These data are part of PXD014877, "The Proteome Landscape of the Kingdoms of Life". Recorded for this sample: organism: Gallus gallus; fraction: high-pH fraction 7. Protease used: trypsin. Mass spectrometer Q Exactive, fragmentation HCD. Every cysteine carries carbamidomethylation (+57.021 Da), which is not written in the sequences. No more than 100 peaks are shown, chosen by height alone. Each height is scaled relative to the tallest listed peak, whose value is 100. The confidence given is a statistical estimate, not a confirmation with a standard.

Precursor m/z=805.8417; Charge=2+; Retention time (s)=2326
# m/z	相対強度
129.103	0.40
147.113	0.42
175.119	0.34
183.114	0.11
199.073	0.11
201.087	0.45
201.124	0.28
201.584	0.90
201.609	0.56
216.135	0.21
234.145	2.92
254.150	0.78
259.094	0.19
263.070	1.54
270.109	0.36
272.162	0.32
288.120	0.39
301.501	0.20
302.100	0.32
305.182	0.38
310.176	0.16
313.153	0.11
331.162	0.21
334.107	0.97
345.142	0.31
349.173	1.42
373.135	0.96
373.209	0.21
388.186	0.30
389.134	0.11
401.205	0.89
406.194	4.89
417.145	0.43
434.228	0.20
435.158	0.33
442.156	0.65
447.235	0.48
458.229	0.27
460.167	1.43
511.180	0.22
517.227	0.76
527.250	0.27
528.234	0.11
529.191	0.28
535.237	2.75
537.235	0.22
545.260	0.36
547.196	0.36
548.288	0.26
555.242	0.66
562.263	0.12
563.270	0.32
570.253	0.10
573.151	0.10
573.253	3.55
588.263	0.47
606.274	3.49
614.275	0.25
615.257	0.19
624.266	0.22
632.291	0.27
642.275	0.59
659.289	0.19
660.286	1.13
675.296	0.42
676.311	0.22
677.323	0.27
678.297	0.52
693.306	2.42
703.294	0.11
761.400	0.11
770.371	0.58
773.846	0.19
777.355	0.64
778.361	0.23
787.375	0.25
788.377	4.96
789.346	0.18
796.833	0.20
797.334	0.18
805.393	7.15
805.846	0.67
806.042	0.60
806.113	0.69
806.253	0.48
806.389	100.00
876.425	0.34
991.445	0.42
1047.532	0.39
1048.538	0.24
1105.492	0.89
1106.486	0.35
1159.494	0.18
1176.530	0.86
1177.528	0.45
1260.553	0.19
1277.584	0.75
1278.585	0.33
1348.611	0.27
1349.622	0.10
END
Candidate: M(ox)DATANDVTNDHYK
Certainty: secure, 99%
Mods: oxidation on M1; Formula: C65H99N19O27S; Precursor error: +0.6 ppm; Intensity explained: 8%; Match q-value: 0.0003
Ion assignments:
- 147.113: y1 +K
- 310.176: y2 +Y
- 447.235: y3 +H
- 562.263: y4 +D
- 676.311: y5 +N
- 777.355: y6 +T
- 876.425: y7 +V
- 991.445: y8 +D
- 1105.492: y9 +N
- 1176.530: y10 +A
- 1277.584: y11 +T
- 1348.611: y12 +A
- 263.070: b2 +M(ox)D
- 334.107: b3 +A
- 435.158: b4 +T
- 129.103: y1-H2O
- 659.289: y5-NH3
- 1159.494: y10-NH3
- 1260.553: y11-NH3
- 199.073: b2-CH4SO
- 270.109: b3-CH4SO
- 417.145: b4-H2O
- 773.846: parent-CH4SO^2
- 796.833: parent-H2O^2
- 805.846: parent^2
- 778.361: y6 M+1
- 797.334: parent-H2O^2 M+1
- 1106.486: y9 M+1
- 1177.528: y10 M+1
- 1278.585: y11 M+1
- 1349.622: y12 M+1